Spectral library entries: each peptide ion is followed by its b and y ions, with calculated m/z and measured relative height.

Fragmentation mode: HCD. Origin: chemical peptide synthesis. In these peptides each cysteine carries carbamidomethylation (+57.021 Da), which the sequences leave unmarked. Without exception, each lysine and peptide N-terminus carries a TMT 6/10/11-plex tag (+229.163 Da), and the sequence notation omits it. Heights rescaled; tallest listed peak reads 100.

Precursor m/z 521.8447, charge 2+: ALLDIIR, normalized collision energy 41
175.12|51 "y1" / 288.20|4 "y2" / 301.21|16 "b1" / 401.29|45 "y3" /
414.29|18 "b2" / 516.31|4 "y4" / 527.38|11 "b3" / 629.40|4 "y5" /
642.40|100 "b4" / 742.48|6 "y6" / 755.49|16 "b5"

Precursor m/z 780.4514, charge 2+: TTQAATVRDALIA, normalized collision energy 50
203.14|10 "y2" / 331.22|32 "b1" / 379.23|3 "y7++" / 432.27|21 "b2" /
560.32|57 "b3" / 587.32|22 "b9++" / 631.36|100 "b4" / 658.39|11 "y6" /
702.40|65 "b5" / 757.46|5 "y7" / 803.45|35 "b6" / 858.50|6 "y8" /
902.51|6 "b7" / 929.54|4 "y9" / 1058.62|3 "b8"

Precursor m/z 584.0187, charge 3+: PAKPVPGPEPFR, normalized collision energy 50
175.12|100 "y1" / 210.12|1 "y3++" / 322.19|8 "y2" / 323.17|2 "y5++" /
327.22|6 "b1" / 378.26|69 "b3++" / 398.26|55 "b2" / 419.24|87 "y3" /
426.79|11 "b4++" / 476.32|45 "b5++" / 524.85|2 "b6++" / 548.28|3 "y4" /
553.36|24 "b7++" / 645.34|13 "y5" / 702.36|13 "y6" / 755.52|14 "b3" /
799.41|46 "y7" / 852.57|2 "b4" / 898.48|4 "y8" / 951.64|4 "b5" /
995.53|31 "y9"

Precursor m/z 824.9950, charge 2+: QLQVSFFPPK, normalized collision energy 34
358.23|32 "b1" / 376.28|31 "y1" / 471.31|20 "b2" / 473.33|15 "y2" /
570.38|100 "y3" / 599.37|34 "b3" / 698.44|20 "b4" / 717.45|18 "y4" /
785.47|15 "b5" / 864.52|4 "y5" / 932.54|17 "b6" / 951.55|13 "y6" /
1050.62|5 "y7" / 1079.61|25 "b7" / 1178.68|3 "y8" / 1291.76|2 "y9"

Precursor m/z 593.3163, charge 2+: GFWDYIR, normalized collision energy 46
175.12|83 "y1" / 287.19|25 "b1" / 288.20|10 "y2" / 434.26|34 "b2" /
451.27|47 "y3" / 566.29|5 "y4" / 620.34|12 "b3" / 735.37|100 "b4" /
752.37|4 "y5" / 898.43|3 "b5" / 899.44|3 "y6"